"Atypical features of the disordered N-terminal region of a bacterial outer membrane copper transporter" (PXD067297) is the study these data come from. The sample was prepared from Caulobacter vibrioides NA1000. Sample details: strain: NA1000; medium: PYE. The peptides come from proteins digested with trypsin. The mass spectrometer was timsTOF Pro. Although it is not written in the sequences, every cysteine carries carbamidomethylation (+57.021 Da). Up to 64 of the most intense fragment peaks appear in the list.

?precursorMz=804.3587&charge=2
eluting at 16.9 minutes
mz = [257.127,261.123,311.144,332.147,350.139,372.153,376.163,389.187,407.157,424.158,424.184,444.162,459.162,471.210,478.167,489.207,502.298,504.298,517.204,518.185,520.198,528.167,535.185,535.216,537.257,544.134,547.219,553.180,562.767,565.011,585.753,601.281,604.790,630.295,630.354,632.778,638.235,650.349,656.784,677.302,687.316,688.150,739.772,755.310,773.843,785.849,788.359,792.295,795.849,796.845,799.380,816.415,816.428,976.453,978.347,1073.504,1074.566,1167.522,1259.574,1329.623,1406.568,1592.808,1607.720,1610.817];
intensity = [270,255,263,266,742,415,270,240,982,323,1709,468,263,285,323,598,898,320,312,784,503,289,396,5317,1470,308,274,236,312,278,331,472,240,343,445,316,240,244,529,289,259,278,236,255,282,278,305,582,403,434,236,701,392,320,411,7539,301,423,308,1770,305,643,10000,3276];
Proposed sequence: YDAGQPCGEQANIGK
Estimated probability: 99%
Modified residues: only the fixed ones
Formula: C66H102N20O25S
Calculated monoisotopic mass: 1606.7046 Da
Intensity explained: 65%
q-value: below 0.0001
Neutral mass: 1606.703 Da
Assigned peaks:
502.298 y5
630.354 y6
816.415 y8
976.453 y9
1073.504 y10
537.257 y10^2
601.281 y11^2
1329.623 y13
350.139 b3
407.157 b4
535.216 b5
792.295 b7
978.347 b9
799.380 y8-NH3
517.204 b5-H2O
518.185 b5-NH3
795.849 p-NH3^2
1607.720 p
257.127 int AGQ
372.153 int DAGQ